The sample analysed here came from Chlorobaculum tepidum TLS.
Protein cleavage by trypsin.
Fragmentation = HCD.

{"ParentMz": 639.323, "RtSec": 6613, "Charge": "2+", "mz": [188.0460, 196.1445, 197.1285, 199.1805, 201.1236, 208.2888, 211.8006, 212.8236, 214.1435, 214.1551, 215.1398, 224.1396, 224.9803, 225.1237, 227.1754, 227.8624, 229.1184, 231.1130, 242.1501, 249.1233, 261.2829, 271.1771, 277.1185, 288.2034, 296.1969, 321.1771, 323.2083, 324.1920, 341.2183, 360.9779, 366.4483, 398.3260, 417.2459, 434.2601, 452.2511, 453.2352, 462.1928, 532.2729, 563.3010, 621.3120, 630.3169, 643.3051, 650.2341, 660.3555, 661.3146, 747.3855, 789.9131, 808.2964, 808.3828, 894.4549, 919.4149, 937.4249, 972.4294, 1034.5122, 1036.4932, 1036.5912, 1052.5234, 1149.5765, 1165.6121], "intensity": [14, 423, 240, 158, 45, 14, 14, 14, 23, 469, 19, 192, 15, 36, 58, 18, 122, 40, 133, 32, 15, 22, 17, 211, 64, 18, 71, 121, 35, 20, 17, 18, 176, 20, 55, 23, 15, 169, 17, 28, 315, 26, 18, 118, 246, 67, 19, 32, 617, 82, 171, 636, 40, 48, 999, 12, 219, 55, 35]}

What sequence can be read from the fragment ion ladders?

With a charge of 2+, the precursor at m/z 639.323 amounts to 1276.631 Da as a neutral molecule.

y-ion series, C-terminus onward, starting at 19.018 (water plus a proton):
y2 288.2034: +269.1856 = maybe L/I + R; order not shown
y3 417.2459: +129.0425 = E
y4 532.2729: +115.0270 = D
y5 661.3146: +129.0417 = E
y6 808.3828: +147.0682 = F
y7 937.4249: +129.0421 = E
y8 1036.4932: +99.0683 = V
y9 1149.5765: +113.0833 = L/I
End of the y ladder to MH+: 128.06 = Q

b ions in order from the N-terminus, measured from a proton (1.007):
b2 242.1501: +241.1428 = maybe L/I + Q; order not shown
b3 341.2183: +99.0682 = V

Reading, N- to C-terminus: QLVEFEDE(269.1856 Da) (unresolved stretches are given as masses). L stands for leucine or isoleucine, which have the same mass.

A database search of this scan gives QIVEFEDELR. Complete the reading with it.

269.1856 = LR (calculated 269.185)
Peptide mass: 1276.630 Da (calculated).

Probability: 99%
Fragment assignments: int(VE-CO) 201.1236 | a2 214.1551 | b2-H2O 224.1396 | b2-NH3 225.1237 | int(VE) 229.1184 | b2 242.1501 | int(EF-CO) 249.1233 | y2-NH3 271.1771 | int(EF) 277.1185 | y2 288.2034 | b3-H2O 323.2083 | b3-NH3 324.1920 | b3 341.2183 | y3 417.2459 | b4-H2O 452.2511 | b4-NH3 453.2352 | y4 532.2729 | p-H2O++ 630.3169 | y5-H2O 643.3051 | y5 661.3146 | y6 808.3828 | y7-H2O 919.4149 | y7 937.4249 | b8-H2O 972.4294 | y8 1036.4932 | y9 1149.5765
Further peaks fit a co-eluting peptide: ILGTFSPELSSK [z=2] - b2 227.1754 | y3 321.1771 | y4 434.2601 | y5 563.3010 | y6 660.3555 | y7 747.3855 | y8 894.4549 | y10 1052.5234 | y11 1165.6121